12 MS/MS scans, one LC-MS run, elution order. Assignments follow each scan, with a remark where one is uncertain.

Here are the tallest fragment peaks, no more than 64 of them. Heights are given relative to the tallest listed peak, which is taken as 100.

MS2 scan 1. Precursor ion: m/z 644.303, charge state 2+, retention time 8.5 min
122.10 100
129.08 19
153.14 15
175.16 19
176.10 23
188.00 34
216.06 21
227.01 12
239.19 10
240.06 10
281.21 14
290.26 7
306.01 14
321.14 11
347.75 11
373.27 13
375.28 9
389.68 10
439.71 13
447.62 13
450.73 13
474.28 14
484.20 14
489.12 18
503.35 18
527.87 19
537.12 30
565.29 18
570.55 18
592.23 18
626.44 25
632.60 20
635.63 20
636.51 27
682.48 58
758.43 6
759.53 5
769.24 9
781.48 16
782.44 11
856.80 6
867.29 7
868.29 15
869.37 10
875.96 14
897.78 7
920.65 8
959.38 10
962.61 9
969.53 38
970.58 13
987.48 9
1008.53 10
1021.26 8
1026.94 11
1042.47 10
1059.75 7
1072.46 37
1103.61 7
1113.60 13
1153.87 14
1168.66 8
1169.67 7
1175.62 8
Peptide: NTCTSVYTKDR
Chance of being right: 90%
Marked peaks:
175.16: y1
188.00: a2
216.06: b2
290.26: y2
489.12: b5-H2O
537.12: y9^2+
635.63: precursor-H2O^2+
682.48: y5
769.24: b7
781.48: y6
868.29: y7
869.37: y7 isotope
969.53: y8
970.58: y8 isotope
1072.46: y9
1113.60: b10

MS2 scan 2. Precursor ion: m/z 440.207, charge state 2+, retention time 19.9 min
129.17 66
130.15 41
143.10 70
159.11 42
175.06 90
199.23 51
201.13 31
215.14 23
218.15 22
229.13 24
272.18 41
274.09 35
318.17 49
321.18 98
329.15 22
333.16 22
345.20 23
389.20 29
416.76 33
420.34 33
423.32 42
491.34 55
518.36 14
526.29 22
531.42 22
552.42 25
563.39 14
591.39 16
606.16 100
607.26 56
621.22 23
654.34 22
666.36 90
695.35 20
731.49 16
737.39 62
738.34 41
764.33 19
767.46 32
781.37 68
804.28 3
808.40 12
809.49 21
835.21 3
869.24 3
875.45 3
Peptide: AAMDAVCAK
Chance of being right: 90%
Marked peaks:
129.17: y1-H2O
143.10: b2
218.15: y2
274.09: b3
321.18: y3
389.20: b4
420.34: y4
491.34: y5
606.16: y6
737.39: y7
808.40: y8

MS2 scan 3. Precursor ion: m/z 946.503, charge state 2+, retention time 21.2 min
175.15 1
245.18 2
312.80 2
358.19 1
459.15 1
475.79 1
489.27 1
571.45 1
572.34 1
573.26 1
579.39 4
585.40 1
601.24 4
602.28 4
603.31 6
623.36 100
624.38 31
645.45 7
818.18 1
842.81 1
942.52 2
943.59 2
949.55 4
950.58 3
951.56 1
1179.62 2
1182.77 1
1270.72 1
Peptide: QGKLPVTAFEAFDLEAR
Chance of being right: 40%
Marked peaks:
175.15: y1
603.31: y5
623.36: b6
624.38: b6 isotope
645.45: b12^2+
942.52: b9

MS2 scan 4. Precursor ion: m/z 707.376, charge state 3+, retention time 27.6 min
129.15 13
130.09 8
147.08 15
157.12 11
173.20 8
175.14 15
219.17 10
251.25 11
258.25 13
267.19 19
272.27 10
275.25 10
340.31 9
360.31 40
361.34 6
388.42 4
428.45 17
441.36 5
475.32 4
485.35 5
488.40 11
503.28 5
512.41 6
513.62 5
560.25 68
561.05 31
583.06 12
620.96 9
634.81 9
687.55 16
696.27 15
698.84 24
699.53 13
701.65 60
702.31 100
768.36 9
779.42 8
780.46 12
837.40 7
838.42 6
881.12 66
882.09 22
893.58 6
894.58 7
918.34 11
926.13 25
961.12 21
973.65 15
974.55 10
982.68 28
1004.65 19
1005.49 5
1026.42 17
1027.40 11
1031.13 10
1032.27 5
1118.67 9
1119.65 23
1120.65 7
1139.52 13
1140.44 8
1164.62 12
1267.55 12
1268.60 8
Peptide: RLPAFTLSHLESHRDGQR
Chance of being right: 99%
Calculated mass: 2119.1035 Da
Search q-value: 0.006
Marked peaks:
129.15: a1
157.12: y1-H2O
175.14: y1
360.31: y3
361.34: y3 isotope
428.45: y7^2+
441.36: y11^3+
475.32: y4
503.28: b9-H2O^2+
512.41: b9^2+
560.25: b10-H2O^2+ or b10-NH3^2+
701.65: precursor-H2O^3+
768.36: y6
837.40: y7-H2O
881.12: b15^2+
926.13: y16^2+
973.65: b17^2+ or y17-H2O^2+
982.68: y17^2+
1118.67: b10-H2O

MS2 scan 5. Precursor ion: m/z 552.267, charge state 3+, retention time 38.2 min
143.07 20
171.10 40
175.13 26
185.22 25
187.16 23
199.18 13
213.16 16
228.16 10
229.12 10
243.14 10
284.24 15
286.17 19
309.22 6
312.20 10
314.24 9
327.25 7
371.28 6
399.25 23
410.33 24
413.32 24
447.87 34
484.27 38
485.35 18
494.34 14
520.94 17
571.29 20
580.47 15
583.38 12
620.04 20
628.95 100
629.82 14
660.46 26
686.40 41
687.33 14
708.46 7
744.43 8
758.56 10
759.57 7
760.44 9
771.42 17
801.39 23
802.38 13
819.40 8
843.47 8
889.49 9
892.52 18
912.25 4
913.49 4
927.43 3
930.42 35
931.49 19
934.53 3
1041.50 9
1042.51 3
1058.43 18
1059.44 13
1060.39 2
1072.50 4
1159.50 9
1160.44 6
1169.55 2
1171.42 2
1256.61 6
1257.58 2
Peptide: LGLDPTQEDCVATHR
Chance of being right: 90%
Marked peaks:
143.07: a2 or b3^2+
171.10: b2
175.13: y1
284.24: b3
312.20: y2
371.28: a4
399.25: b4
413.32: y3
484.27: y4
520.94: y9-H2O^2+
571.29: y10-H2O^2+
580.47: y10^2+
583.38: y5
628.95: y11^2+
686.40: y6 or y12^2+
708.46: b7-NH3
771.42: y14^2+
801.39: y7
802.38: y7 isotope
930.42: y8
931.49: y8 isotope
1058.43: y9
1059.44: y9 isotope
1072.50: b10
1159.50: y10
1160.44: y10 isotope
1171.42: b11
1256.61: y11
1257.58: y11 isotope

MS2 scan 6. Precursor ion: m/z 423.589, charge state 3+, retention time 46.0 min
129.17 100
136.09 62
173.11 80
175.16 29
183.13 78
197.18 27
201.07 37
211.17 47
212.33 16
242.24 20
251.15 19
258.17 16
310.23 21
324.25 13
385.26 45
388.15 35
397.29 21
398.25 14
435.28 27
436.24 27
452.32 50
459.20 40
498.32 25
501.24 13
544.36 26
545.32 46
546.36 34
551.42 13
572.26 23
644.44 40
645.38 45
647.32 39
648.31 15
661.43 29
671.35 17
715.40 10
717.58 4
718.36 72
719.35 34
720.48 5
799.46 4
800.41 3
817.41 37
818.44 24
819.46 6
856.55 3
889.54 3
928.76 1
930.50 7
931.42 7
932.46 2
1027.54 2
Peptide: KLPIVACFHLK
Chance of being right: 90%
Marked peaks:
129.17: y1-H2O
242.24: b2
324.25: y5^2+
397.29: y3
435.28: b4-NH3
452.32: b4
544.36: y4
551.42: b5
647.32: y5
648.31: y5 isotope
718.36: y6
719.35: y6 isotope
799.46: y7-H2O
817.41: y7
818.44: y7 isotope
930.50: y8
1027.54: y9

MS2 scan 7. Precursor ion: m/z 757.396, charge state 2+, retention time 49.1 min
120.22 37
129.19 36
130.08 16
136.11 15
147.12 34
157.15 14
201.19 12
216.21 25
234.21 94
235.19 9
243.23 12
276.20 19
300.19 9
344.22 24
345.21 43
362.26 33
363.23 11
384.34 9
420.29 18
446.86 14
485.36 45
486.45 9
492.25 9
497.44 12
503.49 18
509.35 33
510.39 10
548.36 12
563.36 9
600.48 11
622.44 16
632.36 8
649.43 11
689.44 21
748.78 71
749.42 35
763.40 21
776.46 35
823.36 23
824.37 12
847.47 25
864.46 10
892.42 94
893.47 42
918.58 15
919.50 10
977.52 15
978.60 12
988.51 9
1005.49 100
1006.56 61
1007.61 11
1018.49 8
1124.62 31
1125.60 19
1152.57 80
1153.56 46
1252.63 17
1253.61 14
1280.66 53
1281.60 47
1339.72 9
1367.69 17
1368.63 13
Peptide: RQVLCYELFQSK
Chance of being right: 90%
Marked peaks:
120.22: F immonium
129.19: a1 or y1-H2O
136.11: Y immonium
147.12: y1
216.21: y2-H2O
234.21: y2
344.22: y3-H2O
345.21: y3-NH3
362.26: y3
363.23: y3 isotope
384.34: b3
446.86: b7^2+
492.25: y4-NH3
497.44: b4
503.49: b8^2+
509.35: y4 or y8^2+
600.48: b5
622.44: y5
748.78: precursor-H2O^2+
763.40: b6
864.46: a7
892.42: b7
893.47: b7 isotope
977.52: a8
988.51: b8-NH3
1005.49: b8
1006.56: b8 isotope
1152.57: b9
1153.56: b9 isotope
1252.63: a10
1280.66: b10
1281.60: b10 isotope
1339.72: y11-H2O or a11
1367.69: b11
1368.63: b11 isotope

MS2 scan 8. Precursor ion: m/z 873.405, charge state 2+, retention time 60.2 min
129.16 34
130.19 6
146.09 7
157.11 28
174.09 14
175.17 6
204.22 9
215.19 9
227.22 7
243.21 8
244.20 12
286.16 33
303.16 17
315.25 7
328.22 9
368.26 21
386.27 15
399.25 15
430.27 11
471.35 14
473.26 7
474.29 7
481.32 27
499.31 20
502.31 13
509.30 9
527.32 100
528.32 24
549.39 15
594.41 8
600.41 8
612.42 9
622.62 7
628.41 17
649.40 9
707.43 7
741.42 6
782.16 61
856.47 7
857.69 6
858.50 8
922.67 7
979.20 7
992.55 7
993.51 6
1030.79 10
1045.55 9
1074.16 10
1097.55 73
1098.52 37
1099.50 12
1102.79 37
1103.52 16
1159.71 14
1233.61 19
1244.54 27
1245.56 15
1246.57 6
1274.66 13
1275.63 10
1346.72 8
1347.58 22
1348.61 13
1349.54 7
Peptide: GVELCFPENETPPEGK
Chance of being right: 90%
Marked peaks:
129.16: a2
157.11: b2
204.22: y2
286.16: b3
315.25: y3-H2O
399.25: b4
430.27: y4
474.29: a5
502.31: b5
509.30: y5-H2O
527.32: y5
528.32: y5 isotope
549.39: y10^2+
628.41: y6
649.40: b6
1097.55: y10
1098.52: y10 isotope
1244.54: y11
1245.56: y11 isotope
1347.58: y12
1348.61: y12 isotope

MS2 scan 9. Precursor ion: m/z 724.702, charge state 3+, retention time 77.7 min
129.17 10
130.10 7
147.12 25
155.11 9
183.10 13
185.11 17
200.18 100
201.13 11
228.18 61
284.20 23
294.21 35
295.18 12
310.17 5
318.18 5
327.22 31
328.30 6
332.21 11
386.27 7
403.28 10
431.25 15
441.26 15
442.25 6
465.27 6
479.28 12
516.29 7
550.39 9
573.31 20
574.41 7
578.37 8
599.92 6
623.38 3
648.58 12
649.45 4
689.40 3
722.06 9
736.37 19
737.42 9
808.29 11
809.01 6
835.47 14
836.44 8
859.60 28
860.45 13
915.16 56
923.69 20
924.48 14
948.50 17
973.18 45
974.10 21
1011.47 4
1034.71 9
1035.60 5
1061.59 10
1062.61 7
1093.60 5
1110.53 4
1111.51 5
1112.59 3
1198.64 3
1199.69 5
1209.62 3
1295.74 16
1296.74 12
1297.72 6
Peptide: NLVQCGDFPHLLVYGPSGAGK
Chance of being right: 90%
Marked peaks:
147.12: y1
200.18: a2
228.18: b2
310.17: b3-NH3
327.22: b3
332.21: y4
516.29: y6
573.31: y7
574.41: y7 isotope
599.92: y12^2+
648.58: y13^2+
722.06: y14^2+
736.37: y8
737.42: y8 isotope
808.29: y16^2+
835.47: y9
836.44: y9 isotope
859.60: y17^2+
923.69: y18^2+
948.50: y10
973.18: y19^2+
1061.59: y11
1062.61: y11 isotope
1093.60: b10-H2O
1111.51: b10
1112.59: b10 isotope
1198.64: y12
1295.74: y13
1296.74: y13 isotope

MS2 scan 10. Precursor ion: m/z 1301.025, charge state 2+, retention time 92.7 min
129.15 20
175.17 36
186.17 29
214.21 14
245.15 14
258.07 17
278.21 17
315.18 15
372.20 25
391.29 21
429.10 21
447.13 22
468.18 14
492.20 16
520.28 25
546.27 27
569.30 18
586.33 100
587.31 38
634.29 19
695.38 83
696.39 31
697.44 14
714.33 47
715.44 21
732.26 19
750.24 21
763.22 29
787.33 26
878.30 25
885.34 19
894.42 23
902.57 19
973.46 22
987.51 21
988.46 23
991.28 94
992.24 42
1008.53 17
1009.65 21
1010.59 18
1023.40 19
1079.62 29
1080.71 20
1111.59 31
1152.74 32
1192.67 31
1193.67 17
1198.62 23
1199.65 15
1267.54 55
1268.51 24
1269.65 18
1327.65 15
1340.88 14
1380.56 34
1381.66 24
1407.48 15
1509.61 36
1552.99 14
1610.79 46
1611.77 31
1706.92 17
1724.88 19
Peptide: SSSDDEEQLTELDEEMENEICR
Chance of being right: 90%
Marked peaks:
175.17: y1
278.21: y2
391.29: y3
492.20: b5
520.28: y4
634.29: y5
732.26: b7-H2O
750.24: b7
763.22: y6
878.30: b8
894.42: y7
973.46: b9-H2O
991.28: b9 or y16^2+
1023.40: y8
1267.54: y10
1268.51: y10 isotope
1380.56: y11
1381.66: y11 isotope
1509.61: y12
1610.79: y13
1611.77: y13 isotope

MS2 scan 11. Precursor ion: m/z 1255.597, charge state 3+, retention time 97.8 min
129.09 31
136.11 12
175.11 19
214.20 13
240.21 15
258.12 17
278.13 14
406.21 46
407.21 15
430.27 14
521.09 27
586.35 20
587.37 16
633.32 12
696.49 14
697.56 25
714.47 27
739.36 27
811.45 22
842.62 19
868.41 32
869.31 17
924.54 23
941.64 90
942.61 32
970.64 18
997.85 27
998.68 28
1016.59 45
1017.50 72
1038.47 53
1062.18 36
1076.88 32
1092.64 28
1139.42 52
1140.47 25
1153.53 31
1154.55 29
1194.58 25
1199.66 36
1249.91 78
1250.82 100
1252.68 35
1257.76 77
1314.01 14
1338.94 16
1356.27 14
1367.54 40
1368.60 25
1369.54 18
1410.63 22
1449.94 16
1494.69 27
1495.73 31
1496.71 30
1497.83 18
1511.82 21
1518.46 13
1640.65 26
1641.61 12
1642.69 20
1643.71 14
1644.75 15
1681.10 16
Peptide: [+42.0106]-AAPEERDLTQEQTEKLLQFQDLTGIESMDQCR
Chance of being right: 90%
Marked peaks:
175.11: y1
278.13: y2
406.21: y3
407.21: y3 isotope
521.09: y4
696.49: b6
739.36: y6
811.45: b7
868.41: y7
869.31: y7 isotope
924.54: b8
941.64: b16^2+
997.85: b17^2+
1038.47: y9
1062.18: b18^2+
1139.42: y10
1140.47: y10 isotope
1153.53: b10
1194.58: y30^3+
1199.66: b20^2+
1249.91: precursor-H2O^3+
1252.68: y11
1314.01: b22^2+
1367.54: y12
1368.60: y12 isotope
1410.63: b12
1494.69: b13-NH3
1495.73: y13
1496.71: y13 isotope
1511.82: b13
1640.65: b14
1641.61: b14 isotope
1642.69: y14
1643.71: y14 isotope

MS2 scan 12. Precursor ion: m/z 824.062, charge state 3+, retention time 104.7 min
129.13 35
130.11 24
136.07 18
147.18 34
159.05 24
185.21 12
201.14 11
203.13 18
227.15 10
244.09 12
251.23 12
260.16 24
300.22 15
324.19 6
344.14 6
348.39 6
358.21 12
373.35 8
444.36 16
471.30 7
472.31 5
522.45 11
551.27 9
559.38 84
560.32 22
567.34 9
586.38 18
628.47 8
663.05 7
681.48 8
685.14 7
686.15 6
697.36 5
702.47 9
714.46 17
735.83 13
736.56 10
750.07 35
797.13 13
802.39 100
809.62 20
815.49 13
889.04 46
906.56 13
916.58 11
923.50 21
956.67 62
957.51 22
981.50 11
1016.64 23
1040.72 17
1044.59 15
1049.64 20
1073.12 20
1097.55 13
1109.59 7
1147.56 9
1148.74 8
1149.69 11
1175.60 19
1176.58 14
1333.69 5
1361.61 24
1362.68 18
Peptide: VRGPEYLTQMWH[+15.9949]FM[+15.9949]CDALIK
Chance of being right: 55%
Other possibilities: VRGPEYLTQM[+15.9949]WHFM[+15.9949]CDALIK (confidence 35%)
Marked peaks (top candidate):
136.07: Y immonium
147.18: y1
159.05: W immonium
260.16: y2
373.35: y3
444.36: y4
559.38: y5
560.32: y5 isotope
681.48: b11^2+
702.47: b6
809.62: y7
815.49: b7
916.58: b8
956.67: b15^2+ or y8
1016.64: a9
1040.72: b17-H2O^2+
1044.59: b9
1049.64: b17^2+
1109.59: y9
1175.60: b10
1176.58: b10 isotope
1361.61: b11
1362.68: b11 isotope

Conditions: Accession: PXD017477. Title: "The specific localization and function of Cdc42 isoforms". The sample comes from Homo sapiens. The study asks whether the two splice isoforms of CDC42, the ubiquitous (CDC42u) and the brain isoform (CDC42b), bind different partners. GFP-tagged constitutively active forms of each isoform, and a GFP-only control, were expressed in HEK cells and pulled down with GFP-Trap beads. Co-precipitated proteins were identified by LC-MS/MS with 4 replicates per condition. The sample: strain: HEK; material: cell lysate; extract: GFP-Trap immunoprecipitation, on-bead trypsin/LysC digest; time: 2 days after transfection. The protein sample was treated with trypsin for digestion. Peptides were fragmented with HCD and the spectra were recorded on Orbitrap Fusion. Low-resolution MS/MS; allow 0.5 m/z on fragment masses.